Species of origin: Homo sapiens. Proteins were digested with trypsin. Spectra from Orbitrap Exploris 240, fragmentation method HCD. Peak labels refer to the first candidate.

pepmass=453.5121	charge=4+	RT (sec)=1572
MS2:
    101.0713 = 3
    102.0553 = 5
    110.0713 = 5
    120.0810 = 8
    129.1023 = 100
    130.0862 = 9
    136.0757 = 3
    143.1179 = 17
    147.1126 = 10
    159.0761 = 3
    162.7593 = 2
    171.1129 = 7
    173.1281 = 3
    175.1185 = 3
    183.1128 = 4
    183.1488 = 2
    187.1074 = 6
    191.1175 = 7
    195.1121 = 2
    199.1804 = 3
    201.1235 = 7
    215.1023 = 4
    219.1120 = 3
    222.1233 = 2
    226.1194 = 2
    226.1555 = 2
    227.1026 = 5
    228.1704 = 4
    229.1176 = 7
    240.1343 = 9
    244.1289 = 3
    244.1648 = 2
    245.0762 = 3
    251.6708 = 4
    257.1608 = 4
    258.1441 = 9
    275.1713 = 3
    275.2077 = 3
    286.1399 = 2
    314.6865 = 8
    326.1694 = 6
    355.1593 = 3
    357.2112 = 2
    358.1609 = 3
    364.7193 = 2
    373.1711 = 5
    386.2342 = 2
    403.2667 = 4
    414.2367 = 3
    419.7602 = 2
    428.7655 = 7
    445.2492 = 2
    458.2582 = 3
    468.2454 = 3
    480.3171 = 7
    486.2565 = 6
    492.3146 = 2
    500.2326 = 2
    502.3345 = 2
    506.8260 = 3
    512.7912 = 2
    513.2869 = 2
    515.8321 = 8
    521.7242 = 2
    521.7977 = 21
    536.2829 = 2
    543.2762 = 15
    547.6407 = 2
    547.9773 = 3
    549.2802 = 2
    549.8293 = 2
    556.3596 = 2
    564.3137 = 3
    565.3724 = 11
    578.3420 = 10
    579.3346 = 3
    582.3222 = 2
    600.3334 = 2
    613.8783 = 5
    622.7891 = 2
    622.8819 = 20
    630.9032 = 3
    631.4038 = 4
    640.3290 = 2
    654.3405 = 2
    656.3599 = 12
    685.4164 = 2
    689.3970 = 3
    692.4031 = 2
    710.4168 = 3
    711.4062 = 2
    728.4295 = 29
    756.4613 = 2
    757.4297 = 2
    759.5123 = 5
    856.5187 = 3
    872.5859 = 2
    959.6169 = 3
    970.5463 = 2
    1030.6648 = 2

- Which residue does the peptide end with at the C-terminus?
  Lysine, i.e. K.

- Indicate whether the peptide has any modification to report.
  Modifications to report: none.

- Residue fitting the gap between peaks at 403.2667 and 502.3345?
  With a residue mass of 99.0684, valine (V) matches the gap of 99.0678.

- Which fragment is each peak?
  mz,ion
129.1023,y1-18
728.4295,y6
521.7977,y9(2+)
143.1179,a2
543.2762,b5
656.3599,b6
147.1126,y1
578.3420,y10(2+)
258.1441,y2-17
130.0862,y1-17
171.1129,b2
428.7655,y7(2+)
486.2565,internal KDEL
326.1694,internal PEV
102.0553,E immonium
373.1711,internal KDE
403.2667,y3
251.6708,y4(2+)
257.1608,y2-18
856.5187,y7
358.1609,internal DEL
101.0713,Q immonium
710.4168,y6-18
414.2367,b4
547.9773,y14(3+)+i
275.1713,y2
355.1593,internal KDE-18
513.2869,y9-17(2+)
547.6407,y14(3+)
364.7193,y6(2+)
502.3345,y4
582.3222,b11-17(2+)
512.7912,y9-18(2+)
711.4062,y6-17
419.7602,y7-18(2+)
357.2112,internal EVK

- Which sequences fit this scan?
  {"AVKDELLGEKPEVKQK": "secure, 99%"}